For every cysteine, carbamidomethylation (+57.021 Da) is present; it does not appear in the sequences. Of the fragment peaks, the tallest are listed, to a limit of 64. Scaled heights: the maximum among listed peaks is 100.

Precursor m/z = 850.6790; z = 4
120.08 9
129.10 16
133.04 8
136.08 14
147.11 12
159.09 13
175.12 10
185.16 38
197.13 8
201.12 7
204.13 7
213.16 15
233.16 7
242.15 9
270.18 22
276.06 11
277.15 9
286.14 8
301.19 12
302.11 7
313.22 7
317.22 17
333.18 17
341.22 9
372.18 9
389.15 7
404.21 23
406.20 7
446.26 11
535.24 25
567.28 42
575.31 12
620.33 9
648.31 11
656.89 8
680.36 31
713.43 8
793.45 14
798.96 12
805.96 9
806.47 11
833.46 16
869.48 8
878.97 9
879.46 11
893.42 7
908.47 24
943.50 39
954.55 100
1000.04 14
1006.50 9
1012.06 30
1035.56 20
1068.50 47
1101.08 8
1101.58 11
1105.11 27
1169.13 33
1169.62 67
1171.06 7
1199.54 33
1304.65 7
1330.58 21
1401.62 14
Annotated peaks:
  147.11 y1
  333.18 y3
  404.21 y4
  567.28 y5
  680.36 y6
  793.45 y7
  908.47 y8
  1068.50 y9
  1199.54 y10
  1330.58 y11
  1401.62 y12
  341.22 b10^3
  656.89 b13^2
  713.43 b14^2
  798.96 b17^2
  878.97 b18^2
  943.50 b19^2
  1000.04 b20^2
  1035.56 b21^2
  1101.08 b22^2
  129.10 y1-H2O
  242.15 internal-AAV
  286.14 internal-AVN(deam)
  133.04 imm(C(cam))
  136.08 imm(Y)
  1101.58 b22^2+i
Peptide: VKKPVIAAVN(deam)GYALGGGCELAMMCDIIYAGEK
Confidence in the match: 0.85
Other candidates: another sequence or form (0.15)
Modifications: deamidation on N10 | Error: +3.6 ppm | Measured neutral mass: 3398.687 Da | Order taken from the database: V1-N10, G11-A13, G30-E31

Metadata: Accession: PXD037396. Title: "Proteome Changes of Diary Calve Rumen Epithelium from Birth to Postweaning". organism=Bos taurus. Sample details: strain: Holstein; material: rumen epithelium. Proteolytic enzyme: trypsin. Mass spectrometer: Q Exactive HF. Fragmentation method: HCD.